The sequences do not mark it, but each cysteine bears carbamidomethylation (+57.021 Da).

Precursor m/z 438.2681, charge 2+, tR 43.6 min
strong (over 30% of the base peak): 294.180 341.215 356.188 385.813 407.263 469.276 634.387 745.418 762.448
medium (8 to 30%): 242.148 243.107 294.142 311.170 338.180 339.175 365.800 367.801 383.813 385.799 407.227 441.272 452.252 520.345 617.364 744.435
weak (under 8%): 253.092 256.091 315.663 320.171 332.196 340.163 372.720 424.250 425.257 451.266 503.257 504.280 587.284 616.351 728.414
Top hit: IQNLIFK
Confidence in the match: confident
Alternative assignments: n/a
Mods: none
Chemical formula: C42H70N10O10
Calculated mass: 874.5276 Da
Error: -6.8 ppm
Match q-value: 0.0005
Source protein: NACHT, LRR and PYD domains-containing protein 5 (NLRP5, Q647I9)
Marked peaks: 242.148 b_2; 243.107 internal QN; 294.180 y_2; 338.180 b_3-H2O; 341.215 internal NLI; 356.188 b_3; 407.263 y_3; 451.266 b_4-H2O; 452.252 b_4-NH3; 469.276 b_4; 520.345 y_4; 617.364 y_5-NH3; 634.387 y_5; 745.418 y_6-NH3; 762.448 y_6

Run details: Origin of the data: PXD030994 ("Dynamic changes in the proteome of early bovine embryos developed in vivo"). Source species: Bos taurus. Experimental condition: strain: Holstein (donor dams); material: pooled embryos; setting: developed in vivo; time: blastocyst. The protease used was trypsin. Instrument: timsTOF Pro.